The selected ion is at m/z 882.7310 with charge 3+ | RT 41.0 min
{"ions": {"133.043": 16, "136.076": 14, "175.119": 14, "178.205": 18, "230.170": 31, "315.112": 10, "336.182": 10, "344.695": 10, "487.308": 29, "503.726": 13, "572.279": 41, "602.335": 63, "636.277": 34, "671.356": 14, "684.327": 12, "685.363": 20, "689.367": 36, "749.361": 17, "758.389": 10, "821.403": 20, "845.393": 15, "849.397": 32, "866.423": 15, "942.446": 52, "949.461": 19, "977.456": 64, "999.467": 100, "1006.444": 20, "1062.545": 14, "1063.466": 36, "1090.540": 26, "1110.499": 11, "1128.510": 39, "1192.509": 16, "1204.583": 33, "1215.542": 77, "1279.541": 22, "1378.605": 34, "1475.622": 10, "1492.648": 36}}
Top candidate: K(+229.16)EDSC(+57.02)QLNYSEGPC(+57.02)LGM(+15.99)QER
Match probability: 0.99
Runners-up: none
Modifications: a TMT 6/10/11-plex tag on K1, carbamidomethylation on C5, carbamidomethylation on C14 and oxidation on M17
Error: -0.4 ppm
Intensity explained: 93%
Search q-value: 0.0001
Organism: Mus musculus
Stretches of unproven order: K1-E2, P13-C14, G16-E19
Fragment ions: 133.043 C(cam) immonium, 136.076 Y immonium, 175.119 y1+, 230.170 tag ion, 315.112 int. GPC(+57.02), 336.182 b4-H2O++, 487.308 b2+, 503.726 y8++, 572.279 y5-CH4SO+, 602.335 b3+, 636.277 y5+, 671.356 b4-H2O+, 684.327 b9++, 685.363 y6-CH4SO+, 689.367 b4+, 749.361 y6+, 821.403 a5+, 845.393 y7-CH4SO+, 849.397 b5+, 942.446 y8-CH4SO+, 949.461 a6+, 977.456 b6+, 999.467 y9-CH4SO+, 1006.444 y8+, 1062.545 a7+, 1063.466 y9+, 1090.540 b7+, 1128.510 y10-CH4SO+, 1192.509 y10+, 1204.583 b8+, 1215.542 y11-CH4SO+, 1279.541 y11+, 1378.605 y12-CH4SO+, 1492.648 y13-CH4SO+

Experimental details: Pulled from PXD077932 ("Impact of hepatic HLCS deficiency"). The specimen is from Mus musculus. Protease for the digest: trypsin. Fragmentation by HCD; spectra measured on Orbitrap Fusion Lumos.